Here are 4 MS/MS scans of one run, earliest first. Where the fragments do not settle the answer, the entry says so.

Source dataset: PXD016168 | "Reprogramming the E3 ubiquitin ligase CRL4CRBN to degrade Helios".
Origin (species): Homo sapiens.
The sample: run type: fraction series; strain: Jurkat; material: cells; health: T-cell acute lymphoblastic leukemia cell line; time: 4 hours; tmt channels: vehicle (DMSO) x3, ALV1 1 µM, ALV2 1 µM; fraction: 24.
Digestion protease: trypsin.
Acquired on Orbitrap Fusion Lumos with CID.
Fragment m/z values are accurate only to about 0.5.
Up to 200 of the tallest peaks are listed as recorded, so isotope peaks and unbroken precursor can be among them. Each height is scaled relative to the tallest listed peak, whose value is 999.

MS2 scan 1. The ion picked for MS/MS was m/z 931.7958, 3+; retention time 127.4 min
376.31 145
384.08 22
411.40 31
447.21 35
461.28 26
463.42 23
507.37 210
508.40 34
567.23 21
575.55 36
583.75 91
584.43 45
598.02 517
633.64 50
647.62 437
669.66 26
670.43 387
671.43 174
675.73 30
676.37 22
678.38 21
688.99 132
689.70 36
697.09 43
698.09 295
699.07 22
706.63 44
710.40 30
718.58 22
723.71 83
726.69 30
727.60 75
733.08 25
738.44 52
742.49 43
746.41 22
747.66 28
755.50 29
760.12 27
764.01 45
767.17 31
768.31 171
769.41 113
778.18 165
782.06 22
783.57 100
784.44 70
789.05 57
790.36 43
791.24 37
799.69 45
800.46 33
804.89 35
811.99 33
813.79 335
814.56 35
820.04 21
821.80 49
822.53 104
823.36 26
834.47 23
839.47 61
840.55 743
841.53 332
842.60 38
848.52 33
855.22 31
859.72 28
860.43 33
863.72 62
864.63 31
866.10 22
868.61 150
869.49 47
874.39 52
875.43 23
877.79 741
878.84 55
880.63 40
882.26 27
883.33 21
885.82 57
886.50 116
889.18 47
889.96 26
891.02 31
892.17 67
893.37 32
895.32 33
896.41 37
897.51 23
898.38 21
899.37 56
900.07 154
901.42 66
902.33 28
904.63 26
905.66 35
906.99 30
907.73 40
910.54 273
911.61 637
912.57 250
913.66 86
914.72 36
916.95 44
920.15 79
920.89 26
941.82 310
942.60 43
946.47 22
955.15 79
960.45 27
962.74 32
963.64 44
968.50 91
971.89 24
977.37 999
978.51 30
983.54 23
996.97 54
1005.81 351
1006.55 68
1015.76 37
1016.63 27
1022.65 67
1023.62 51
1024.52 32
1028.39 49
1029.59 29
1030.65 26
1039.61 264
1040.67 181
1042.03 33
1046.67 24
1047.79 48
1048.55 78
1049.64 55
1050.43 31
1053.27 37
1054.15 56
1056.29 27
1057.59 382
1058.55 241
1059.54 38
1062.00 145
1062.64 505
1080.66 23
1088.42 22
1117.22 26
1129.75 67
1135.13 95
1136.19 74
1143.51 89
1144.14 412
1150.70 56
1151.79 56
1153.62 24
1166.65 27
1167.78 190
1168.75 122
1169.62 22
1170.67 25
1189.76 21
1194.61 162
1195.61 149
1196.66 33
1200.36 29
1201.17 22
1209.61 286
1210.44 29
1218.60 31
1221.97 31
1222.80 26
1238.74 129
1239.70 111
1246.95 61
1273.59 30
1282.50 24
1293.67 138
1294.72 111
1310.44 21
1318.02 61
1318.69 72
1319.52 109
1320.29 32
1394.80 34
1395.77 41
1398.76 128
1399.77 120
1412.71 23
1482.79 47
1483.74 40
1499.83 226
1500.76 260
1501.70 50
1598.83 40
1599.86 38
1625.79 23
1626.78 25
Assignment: (+229.16)-ANC(+57.02)YTAFHVTC(+57.02)AQ(+0.98)QAGLYMK(+229.16) - tentative / (+229.16)-ANC(+57.02)YTAFHVTC(+57.02)AQQAGLYMK(+229.16) selected as M+1 - speculative / (+229.16)-ANC(+57.02)YTAFHVTC(+57.02)AQQ(+0.98)AGLYMK(+229.16) - speculative
Protein match: Peregrin (BRPF1, P55201) | Neutral mass: 2792.366 Da
Matched peaks, assuming the first:
* 977.37 = b15++
* 840.55 = y5
* 877.79 = b13++
* 911.61 = y6
* 598.02 = b8++
* 1062.64 = b17++
* 647.62 = b9++
* 1144.14 = b18++
* 670.43 = y3
* 1057.59 = b7
* 1005.81 = b16++
* 813.79 = b12++
* 841.53 = y5 isotope
* 941.82 = b14++
* 698.09 = b10++
* 1209.61 = b19++
* 910.54 = b6
* 1039.61 = y7
* 1500.76 = y11
* 912.57 = y6 isotope
* 1058.55 = b7 isotope
* 507.37 = y2
* 1040.67 = y7 isotope
* 671.43 = y3 isotope
* 778.18 = b11++
* 1194.61 = b8
* 1195.61 = b8 isotope
* 376.31 = y1
* 1293.67 = b9
* 688.99 = b10-H2O++
* 1294.72 = b9 isotope
* 1239.70 = y9
* 822.53 = y5-H2O
* 783.57 = y4
* 1135.13 = b18-H2O++
* 968.50 = b15-H2O++
* 839.47 = b5
* 738.44 = b4
* 1501.70 = y11 isotope
* 508.40 = y2 isotope
* 1394.80 = b10
* 823.36 = y5-H2O isotope
* 1626.78 = b12 isotope
* 1625.79 = b12

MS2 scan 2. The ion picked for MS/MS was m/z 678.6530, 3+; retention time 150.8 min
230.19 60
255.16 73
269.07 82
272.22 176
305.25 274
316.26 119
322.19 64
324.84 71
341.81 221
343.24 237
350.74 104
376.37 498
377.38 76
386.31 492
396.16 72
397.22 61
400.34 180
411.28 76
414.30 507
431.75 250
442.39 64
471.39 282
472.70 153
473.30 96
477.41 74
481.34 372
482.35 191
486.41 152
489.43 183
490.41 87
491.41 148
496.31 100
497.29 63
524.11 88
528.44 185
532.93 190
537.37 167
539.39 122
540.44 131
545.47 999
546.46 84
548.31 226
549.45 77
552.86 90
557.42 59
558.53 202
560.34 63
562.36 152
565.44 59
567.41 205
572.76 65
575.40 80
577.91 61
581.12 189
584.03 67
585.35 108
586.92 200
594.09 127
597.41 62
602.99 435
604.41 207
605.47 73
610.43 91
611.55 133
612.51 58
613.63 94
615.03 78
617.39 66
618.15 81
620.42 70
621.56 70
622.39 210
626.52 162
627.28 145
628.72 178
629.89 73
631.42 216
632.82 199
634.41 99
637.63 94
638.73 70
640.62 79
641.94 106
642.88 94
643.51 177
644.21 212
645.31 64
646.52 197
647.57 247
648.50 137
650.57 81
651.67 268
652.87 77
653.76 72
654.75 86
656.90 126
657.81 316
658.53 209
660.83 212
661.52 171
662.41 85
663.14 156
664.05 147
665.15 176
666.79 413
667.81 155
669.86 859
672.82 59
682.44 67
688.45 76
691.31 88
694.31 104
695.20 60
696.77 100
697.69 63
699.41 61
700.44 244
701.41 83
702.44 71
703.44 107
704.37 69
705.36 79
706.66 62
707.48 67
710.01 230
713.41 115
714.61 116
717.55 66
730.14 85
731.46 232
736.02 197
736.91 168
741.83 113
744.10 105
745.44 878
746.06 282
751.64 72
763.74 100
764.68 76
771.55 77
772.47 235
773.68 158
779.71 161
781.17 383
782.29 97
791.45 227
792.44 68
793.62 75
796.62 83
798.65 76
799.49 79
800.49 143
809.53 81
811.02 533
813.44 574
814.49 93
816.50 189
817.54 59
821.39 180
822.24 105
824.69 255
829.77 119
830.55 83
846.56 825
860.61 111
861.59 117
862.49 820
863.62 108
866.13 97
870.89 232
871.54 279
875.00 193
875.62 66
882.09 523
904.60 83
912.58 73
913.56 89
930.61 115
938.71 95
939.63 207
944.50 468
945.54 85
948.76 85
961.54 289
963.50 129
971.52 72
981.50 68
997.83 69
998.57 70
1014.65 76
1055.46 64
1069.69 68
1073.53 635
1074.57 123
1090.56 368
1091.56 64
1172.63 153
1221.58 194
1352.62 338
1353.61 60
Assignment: (+229.16)-GLAC(+57.02)C(+57.02)AVEMMHMAAPR - firm
Mods: a TMT 6/10/11-plex tag on the N-terminus, carbamidomethylation on C4 and carbamidomethylation on C5 | Theoretical neutral mass: 2032.9340 Da | Error: +1.5 ppm | Explained intensity: 34% | Protein match: NADH dehydrogenase [ubiquinone] iron-sulfur protein 7, mitochondrial (NDUFS7, O75251) | Neutral mass: 2032.937 Da
Matched peaks:
* 545.47 = y5
* 745.44 = b11++
* 846.56 = b13++
* 862.49 = b6
* 1073.53 = y9
* 813.44 = y7
* 811.02 = b12++
* 882.09 = b14++
* 414.30 = y4
* 944.50 = y8
* 481.34 = b7++
* 1090.56 = b8
* 1352.62 = b10
* 961.54 = b7
* 471.39 = b3
* 343.24 = y3
* 791.45 = b5
* 631.42 = b4
* 622.39 = y11++
* 586.92 = y10++
* 1221.58 = b9
* 400.34 = b2
* 272.22 = y2
* 1172.63 = y10
* 611.55 = b9++
* 1074.57 = y9 isotope
* 930.61 = b15++
* 863.62 = b6 isotope
* 814.49 = y7 isotope
* 945.54 = y8 isotope
* 546.46 = y5 isotope
* 255.16 = y2-NH3
* 792.44 = b5 isotope
* 682.44 = y6
* 1091.56 = b8 isotope
* 1353.61 = b10 isotope

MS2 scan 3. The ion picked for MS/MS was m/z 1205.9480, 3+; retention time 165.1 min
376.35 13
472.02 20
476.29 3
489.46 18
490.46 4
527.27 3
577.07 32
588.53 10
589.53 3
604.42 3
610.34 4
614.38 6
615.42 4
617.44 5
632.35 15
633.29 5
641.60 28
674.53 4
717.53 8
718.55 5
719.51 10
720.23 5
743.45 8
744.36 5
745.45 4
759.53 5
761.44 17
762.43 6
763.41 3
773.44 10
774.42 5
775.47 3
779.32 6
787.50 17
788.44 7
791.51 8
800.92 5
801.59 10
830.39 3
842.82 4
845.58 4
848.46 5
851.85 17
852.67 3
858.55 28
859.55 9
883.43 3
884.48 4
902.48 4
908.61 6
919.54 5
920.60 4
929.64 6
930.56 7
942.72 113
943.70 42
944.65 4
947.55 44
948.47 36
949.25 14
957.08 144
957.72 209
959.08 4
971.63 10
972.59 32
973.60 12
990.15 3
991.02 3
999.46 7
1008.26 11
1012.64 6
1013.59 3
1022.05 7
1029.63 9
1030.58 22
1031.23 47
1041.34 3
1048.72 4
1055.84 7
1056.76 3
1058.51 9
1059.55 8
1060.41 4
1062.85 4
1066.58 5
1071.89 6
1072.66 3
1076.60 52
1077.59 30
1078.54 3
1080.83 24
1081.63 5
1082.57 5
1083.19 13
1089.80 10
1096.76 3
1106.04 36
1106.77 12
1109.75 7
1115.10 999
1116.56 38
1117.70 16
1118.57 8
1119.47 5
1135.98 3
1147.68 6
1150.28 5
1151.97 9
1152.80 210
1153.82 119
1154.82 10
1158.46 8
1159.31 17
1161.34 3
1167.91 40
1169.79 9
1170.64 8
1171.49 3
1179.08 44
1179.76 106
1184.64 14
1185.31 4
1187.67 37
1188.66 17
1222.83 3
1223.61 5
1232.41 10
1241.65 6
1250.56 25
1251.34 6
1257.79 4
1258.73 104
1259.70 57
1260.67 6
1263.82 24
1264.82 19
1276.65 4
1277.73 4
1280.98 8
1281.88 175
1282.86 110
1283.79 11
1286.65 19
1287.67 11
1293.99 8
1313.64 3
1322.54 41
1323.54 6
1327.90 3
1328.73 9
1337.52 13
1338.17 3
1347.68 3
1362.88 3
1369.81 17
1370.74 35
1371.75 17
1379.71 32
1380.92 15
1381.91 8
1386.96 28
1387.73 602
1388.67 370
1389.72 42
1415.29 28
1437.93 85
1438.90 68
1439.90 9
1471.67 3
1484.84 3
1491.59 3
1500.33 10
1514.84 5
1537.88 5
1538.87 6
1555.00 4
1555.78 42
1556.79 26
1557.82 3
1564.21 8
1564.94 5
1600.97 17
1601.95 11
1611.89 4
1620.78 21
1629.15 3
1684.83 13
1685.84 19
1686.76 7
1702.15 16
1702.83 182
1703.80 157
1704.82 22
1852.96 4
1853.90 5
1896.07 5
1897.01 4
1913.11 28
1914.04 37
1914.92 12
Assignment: (+229.16)-EEEGLANGSAAEPAM(+15.99)PN(+0.98)TYGVEPLPQEVLK(+229.16) - fair / (+229.16)-EEEGLAN(+0.98)GSAAEPAM(+15.99)PNTYGVEPLPQEVLK(+229.16) - speculative
Protein match: DNA replication licensing factor MCM2 (MCM2, P49736) | Neutral mass: 3614.822 Da
Matched peaks, assuming the first:
* 1115.10 = y18++
* 1387.73 = b12
* 1388.67 = b12 isotope
* 1152.80 = y8
* 957.72 = y15++
* 1702.83 = b15
* 1281.88 = y9
* 1703.80 = b15 isotope
* 1153.82 = y8 isotope
* 942.72 = y6
* 1282.86 = y9 isotope
* 1179.76 = y19++
* 1258.73 = b11
* 1437.93 = y11
* 1438.90 = y11 isotope
* 1259.70 = b11 isotope
* 1031.23 = y16++
* 943.70 = y6 isotope
* 1555.78 = b14
* 1116.56 = b9
* 1187.67 = b10
* 1914.04 = y15
* 577.07 = y8++
* 972.59 = b7
* 1379.71 = y24++
* 858.55 = b6
* 1415.29 = y25++
* 641.60 = y9++
* 1556.79 = b14 isotope
* 1263.82 = y9-H2O
* 472.02 = y6++
* 1264.82 = y9-H2O isotope
* 1188.66 = b10 isotope
* 1117.70 = b9 isotope
* 973.60 = b7 isotope
* 859.55 = b6 isotope

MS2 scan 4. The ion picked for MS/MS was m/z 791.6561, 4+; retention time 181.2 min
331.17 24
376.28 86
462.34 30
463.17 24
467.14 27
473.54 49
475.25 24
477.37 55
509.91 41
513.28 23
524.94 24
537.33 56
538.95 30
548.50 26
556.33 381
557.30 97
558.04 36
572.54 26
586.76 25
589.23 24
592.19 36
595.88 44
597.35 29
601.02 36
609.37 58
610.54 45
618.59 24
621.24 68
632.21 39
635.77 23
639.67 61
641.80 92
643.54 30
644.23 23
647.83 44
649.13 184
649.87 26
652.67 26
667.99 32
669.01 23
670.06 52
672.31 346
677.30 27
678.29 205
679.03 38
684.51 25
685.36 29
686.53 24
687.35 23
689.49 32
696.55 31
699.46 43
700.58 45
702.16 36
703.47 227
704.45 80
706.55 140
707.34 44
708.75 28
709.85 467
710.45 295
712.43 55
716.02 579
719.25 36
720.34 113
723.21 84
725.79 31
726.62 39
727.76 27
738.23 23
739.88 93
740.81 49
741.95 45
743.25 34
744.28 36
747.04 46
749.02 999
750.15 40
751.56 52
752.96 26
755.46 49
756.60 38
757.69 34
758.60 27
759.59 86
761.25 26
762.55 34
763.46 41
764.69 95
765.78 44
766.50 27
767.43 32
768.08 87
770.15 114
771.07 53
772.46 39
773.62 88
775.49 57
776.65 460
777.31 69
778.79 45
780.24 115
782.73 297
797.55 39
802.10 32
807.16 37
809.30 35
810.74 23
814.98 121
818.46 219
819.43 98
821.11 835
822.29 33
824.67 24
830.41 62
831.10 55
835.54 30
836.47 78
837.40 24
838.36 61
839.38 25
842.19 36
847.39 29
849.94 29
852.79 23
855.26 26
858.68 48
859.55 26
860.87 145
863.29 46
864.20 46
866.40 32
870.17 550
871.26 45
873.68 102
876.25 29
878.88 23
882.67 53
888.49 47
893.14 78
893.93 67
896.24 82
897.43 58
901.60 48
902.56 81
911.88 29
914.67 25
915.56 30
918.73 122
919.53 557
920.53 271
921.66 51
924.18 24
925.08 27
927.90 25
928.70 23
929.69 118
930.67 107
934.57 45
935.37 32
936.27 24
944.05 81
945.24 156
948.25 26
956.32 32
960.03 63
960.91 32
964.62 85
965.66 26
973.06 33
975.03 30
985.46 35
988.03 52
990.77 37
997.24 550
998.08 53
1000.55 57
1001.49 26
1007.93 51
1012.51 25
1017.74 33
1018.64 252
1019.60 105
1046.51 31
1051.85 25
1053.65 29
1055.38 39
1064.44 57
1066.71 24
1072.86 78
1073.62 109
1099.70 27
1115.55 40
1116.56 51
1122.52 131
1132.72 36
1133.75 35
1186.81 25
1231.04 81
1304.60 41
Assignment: (+229.16)-TEHSPFHEHVLGALC(+57.02)SLVTDFPQGVR selected as M+1 - firm
Mods: a TMT 6/10/11-plex tag on the N-terminus and carbamidomethylation on C15 | Theoretical neutral mass: 3161.5919 Da | Explained intensity: 40% | Protein match: Hsp70-binding protein 1 (HSPBP1, Q9NZL4) | Neutral mass: 3162.595 Da (M+1 peak)
Matched peaks:
* 749.02 = b18+++
* 821.11 = b20+++
* 716.02 = b10++ or b17+++
* 919.53 = y8
* 997.24 = b25+++
* 870.17 = b21+++
* 556.33 = y5
* 920.53 = y8 isotope
* 1018.64 = y9
* 703.47 = y6
* 818.46 = y7
* 678.29 = b16+++
* 649.13 = b15+++
* 945.24 = y25+++ or b23+++
* 1122.52 = b18++
* 1019.60 = y9 isotope
* 819.43 = y7 isotope
* 557.30 = y5 isotope
* 704.45 = y6 isotope
* 597.35 = b3